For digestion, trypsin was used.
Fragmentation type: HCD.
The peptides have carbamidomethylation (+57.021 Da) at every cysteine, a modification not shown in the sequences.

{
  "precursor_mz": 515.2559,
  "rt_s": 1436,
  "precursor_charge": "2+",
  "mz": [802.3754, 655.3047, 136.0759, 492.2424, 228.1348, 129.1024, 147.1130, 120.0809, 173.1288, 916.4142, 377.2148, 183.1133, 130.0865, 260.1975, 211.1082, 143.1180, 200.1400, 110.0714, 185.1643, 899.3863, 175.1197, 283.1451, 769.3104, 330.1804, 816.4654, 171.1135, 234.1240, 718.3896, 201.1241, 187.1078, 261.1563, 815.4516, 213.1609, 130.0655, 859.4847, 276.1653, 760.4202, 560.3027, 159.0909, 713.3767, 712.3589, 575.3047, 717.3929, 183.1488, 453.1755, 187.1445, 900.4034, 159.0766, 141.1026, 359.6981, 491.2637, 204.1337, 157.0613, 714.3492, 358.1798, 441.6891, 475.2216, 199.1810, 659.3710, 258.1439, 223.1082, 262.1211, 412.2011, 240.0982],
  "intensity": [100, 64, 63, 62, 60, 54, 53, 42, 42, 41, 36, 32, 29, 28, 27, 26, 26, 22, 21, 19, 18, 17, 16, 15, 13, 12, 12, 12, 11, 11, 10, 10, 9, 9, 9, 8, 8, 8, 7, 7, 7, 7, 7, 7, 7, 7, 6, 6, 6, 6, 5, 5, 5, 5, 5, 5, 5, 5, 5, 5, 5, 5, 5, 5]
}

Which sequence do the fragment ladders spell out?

A neutral mass of 1028.497 Da follows from the precursor at m/z 515.2559 with charge 2+.

The y ladder begins at 19.018 (water plus a proton) and is read from the C-terminus:
y1 175.1197: +156.1019 = R
y2 276.1653: +101.0456 = T
y3 377.2148: +101.0495 = T
y4 492.2424: +115.0276 = D
y5 655.3047: +163.0623 = Y
y6 802.3754: +147.0707 = F
y7 916.4142: +114.0388 = N
Beyond the last y ion, up to the whole peptide (MH+): 113.09 = L/I

LNFYDTTR is the matched peptide, and its calculated mass is 1028.493 Da. The masses do not tell L from I, so that choice is not read from the ladders.

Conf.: very high
Ion assignments: 120.0809 Imm-F, 136.0759 Imm-Y, 175.1197 y1, 200.1400 a2, 211.1082 b2-NH3, 228.1348 b2, 234.1240 int. NF-CO, 262.1211 int. NF, 276.1653 y2, 358.1798 b3-NH3, 377.2148 y3, 492.2424 y4, 655.3047 y5, 802.3754 y6, 899.3863 y7-NH3, 916.4142 y7